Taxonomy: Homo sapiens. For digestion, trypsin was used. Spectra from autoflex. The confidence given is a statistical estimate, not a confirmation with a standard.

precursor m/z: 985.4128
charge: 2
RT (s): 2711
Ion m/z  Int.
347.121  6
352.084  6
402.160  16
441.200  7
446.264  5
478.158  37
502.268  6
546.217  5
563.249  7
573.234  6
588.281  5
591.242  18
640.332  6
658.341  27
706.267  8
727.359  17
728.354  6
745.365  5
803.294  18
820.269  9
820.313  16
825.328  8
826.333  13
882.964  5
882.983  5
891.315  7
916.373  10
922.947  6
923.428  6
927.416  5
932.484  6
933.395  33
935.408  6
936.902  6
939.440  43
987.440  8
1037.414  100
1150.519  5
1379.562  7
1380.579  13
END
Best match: SDSGMIDNLPDS[Phospho]PDEVAK (prob. 99%)
Molecular formula: C77H125N20O36PS
Calculated monoisotopic mass: 1968.8024 Da
Precursor error: +4.4 ppm
Explained intensity: 73%
Cleavages seen: 9 of 17
Protein's organism: Homo sapiens
Cleavage: one end was not made by the enzyme
Fragment matches: 1037.414 is y9 | 939.440 is y9-H3PO4 | 478.158 is b5 | 933.395 is b9 | 658.341 is y6 | 591.242 is b6 | 803.294 is b8-NH3 | 727.359 is y7-H3PO4 | 820.313 is b8 | 916.373 is b9-NH3 | 706.267 is b7 | 825.328 is y7 | 563.249 is a6 | 441.200 is internal PDEV | 1379.562 is y12 | 347.121 is b4 | 573.234 is b6-H2O | 640.332 is y6-H2O | 1150.519 is y10 | 446.264 is y4